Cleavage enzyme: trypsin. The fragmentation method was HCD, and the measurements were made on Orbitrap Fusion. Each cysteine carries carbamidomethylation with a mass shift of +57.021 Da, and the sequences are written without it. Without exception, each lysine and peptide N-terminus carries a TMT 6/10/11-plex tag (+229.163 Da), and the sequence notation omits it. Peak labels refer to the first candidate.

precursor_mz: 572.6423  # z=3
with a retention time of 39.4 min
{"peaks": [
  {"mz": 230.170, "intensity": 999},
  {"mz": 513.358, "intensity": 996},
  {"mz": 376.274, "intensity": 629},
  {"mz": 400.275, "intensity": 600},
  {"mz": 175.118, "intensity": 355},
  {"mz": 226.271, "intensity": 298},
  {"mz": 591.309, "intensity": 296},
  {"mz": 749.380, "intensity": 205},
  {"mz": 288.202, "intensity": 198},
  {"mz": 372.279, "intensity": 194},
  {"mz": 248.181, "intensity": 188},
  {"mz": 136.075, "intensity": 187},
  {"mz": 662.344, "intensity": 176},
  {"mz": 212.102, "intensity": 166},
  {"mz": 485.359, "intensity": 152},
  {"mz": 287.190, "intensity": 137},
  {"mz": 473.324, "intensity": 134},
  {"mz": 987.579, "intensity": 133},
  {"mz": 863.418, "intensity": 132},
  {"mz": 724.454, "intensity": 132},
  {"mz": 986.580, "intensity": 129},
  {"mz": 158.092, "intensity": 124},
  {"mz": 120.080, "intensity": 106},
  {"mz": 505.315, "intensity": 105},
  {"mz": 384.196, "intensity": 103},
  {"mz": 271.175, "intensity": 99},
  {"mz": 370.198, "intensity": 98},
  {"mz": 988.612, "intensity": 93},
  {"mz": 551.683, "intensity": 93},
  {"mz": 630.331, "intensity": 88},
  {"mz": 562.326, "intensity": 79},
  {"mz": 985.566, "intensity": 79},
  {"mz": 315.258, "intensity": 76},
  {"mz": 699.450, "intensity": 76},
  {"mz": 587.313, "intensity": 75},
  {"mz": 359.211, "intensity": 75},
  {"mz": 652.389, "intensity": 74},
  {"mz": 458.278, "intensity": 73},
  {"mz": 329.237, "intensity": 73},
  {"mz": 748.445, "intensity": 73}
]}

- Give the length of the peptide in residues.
  Residues: 14.

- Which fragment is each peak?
  y(1) 175.12
y(2) 288.20
y(5) 591.31
y(6) 662.34
y(7) 749.38
y(8) 863.42
b(1) 287.19
b(2) 400.28
b(3) 513.36
b(5) 724.45
y(1)-NH3 158.09
y(2)-NH3 271.18
a(2) 372.28
a(3) 485.36
internal-PN 212.10
intact tag 230.17

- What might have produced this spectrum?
  GLLPNENSASSELR, 99%

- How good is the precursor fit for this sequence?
  A theoretical m/z of 572.6424 puts the error at -0.1 ppm.

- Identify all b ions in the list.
  b1, b2, b3 and b5.

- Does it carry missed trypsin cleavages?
  No missed cleavages.

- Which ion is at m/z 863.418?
  m/z: 863.418 | Ion: y(8) | Description: the last 8 residues (NSASSELR), charge 1+